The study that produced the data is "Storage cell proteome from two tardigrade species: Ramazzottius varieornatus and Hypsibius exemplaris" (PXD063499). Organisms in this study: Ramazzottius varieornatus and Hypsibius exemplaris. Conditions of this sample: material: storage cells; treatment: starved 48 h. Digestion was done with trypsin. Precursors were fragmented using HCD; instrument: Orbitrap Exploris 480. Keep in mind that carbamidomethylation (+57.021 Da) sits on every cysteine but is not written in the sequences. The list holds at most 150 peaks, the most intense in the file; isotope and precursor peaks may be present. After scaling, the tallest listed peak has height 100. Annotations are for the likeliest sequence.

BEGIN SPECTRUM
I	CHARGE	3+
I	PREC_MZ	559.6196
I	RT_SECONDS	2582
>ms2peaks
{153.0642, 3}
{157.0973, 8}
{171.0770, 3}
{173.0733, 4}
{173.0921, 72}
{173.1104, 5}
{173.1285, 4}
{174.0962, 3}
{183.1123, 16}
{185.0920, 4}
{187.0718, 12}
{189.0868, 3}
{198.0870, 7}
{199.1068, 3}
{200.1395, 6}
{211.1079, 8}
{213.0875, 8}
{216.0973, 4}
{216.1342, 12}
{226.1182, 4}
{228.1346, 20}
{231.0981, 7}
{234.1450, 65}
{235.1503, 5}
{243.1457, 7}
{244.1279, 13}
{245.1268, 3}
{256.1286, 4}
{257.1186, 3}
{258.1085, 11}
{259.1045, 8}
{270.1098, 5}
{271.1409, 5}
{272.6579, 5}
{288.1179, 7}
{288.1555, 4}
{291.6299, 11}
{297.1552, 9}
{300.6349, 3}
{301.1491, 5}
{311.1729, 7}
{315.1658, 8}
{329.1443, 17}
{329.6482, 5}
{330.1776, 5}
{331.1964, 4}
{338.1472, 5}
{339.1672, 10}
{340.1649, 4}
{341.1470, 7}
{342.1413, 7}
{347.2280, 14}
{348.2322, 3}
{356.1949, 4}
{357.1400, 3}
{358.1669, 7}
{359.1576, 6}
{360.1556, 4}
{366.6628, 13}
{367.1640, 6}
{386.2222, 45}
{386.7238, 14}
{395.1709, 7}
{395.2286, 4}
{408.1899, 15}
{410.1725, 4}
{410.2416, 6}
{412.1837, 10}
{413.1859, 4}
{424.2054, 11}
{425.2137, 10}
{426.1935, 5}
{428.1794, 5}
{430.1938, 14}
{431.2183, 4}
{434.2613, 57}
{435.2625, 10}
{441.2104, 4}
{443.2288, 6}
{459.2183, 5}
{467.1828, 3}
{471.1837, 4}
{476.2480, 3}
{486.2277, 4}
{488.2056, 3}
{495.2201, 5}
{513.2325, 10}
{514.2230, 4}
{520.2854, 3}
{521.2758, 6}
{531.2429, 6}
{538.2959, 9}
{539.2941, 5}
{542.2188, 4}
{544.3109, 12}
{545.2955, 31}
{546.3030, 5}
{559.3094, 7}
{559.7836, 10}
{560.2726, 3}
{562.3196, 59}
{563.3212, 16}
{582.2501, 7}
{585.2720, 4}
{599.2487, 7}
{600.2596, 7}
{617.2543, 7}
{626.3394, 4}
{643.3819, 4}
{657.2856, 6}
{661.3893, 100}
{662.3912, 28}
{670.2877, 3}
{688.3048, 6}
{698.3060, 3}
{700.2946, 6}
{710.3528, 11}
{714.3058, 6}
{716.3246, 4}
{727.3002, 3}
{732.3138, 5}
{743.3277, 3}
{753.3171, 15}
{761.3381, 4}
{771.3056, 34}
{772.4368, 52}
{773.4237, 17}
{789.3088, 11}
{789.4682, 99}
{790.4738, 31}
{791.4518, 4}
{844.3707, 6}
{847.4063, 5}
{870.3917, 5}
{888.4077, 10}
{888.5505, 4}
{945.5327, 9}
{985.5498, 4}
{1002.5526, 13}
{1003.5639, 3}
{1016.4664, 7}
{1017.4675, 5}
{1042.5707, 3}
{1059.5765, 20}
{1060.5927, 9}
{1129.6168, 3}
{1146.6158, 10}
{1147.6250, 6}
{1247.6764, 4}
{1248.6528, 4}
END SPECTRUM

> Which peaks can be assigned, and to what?
234.1450 -> y2 | 347.2280 -> y3 | 434.2613 -> y4 | 562.3196 -> y5 | 661.3893 -> y6 | 331.1964 -> y6++ | 395.2286 -> y7++ | 945.5327 -> y9 | 1002.5526 -> y10 | 1059.5765 -> y11 | 1146.6158 -> y12 | 1247.6764 -> y13 | 173.0921 -> b2 | 244.1279 -> b3 | 301.1491 -> b4 | 430.1938 -> b5 | 531.2429 -> b6 | 732.3138 -> b9 | 888.4077 -> b11 | 1016.4664 -> b12 | 544.3109 -> y5-H2O | 545.2955 -> y5-NH3 | 272.6579 -> y5-H2O++ | 643.3819 -> y6-H2O | 386.2222 -> y7-H2O++ | 226.1182 -> b3-H2O | 412.1837 -> b5-H2O | 513.2325 -> b6-H2O | 600.2596 -> b7-H2O | 657.2856 -> b8-H2O | 714.3058 -> b9-H2O | 870.3917 -> b11-H2O | 216.1342 -> a3 | 157.0973 -> int(GV) | 171.0770 -> int(TS-H2O) | 187.0718 -> int(GE) | 189.0868 -> int(TS) | 198.0870 -> int(QS-H2O) | 200.1395 -> int(VQ-CO) | 213.0875 -> int(ET-H2O) | 216.0973 -> int(QS) | 228.1346 -> int(VQ) | 231.0981 -> int(ET) | 258.1085 -> int(AGE) | 259.1045 -> int(SGGG) | 270.1098 -> int(GET-H2O) | 271.1409 -> int(GGGV) | 288.1179 -> int(GET) | 288.1555 -> int(SIS) | 297.1552 -> int(VQS-H2O) | 315.1658 -> int(VQS) | 329.1443 -> int(AAGE) | 356.1949 -> int(QVQ) | 359.1576 -> int(AGET) | 174.0962 -> b2 13C | 235.1503 -> y2 13C | 348.2322 -> y3 13C | 386.7238 -> y7-H2O++ 13C | 413.1859 -> b5-H2O 13C | 435.2625 -> y4 13C | 546.3030 -> y5-NH3 13C | 563.3212 -> y5 13C | 662.3912 -> y6 13C | 1003.5639 -> y10 13C | 1017.4675 -> b12 13C | 1147.6250 -> y12 13C

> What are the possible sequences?
1. TAAGETSGGGVQVQSISK (prob. 99%)

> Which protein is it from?
Large ribosomal subunit protein eL30 (RvY_15820-1, A0A1D1W442, Ramazzottius varieornatus), residues 10 to 27.

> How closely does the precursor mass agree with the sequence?
The m/z should be 559.6198 in theory, so the error is -0.4 ppm.

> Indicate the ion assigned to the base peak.
m/z 661.3893 represents y6, namely the last 6 residues (VQSISK), charge 1+.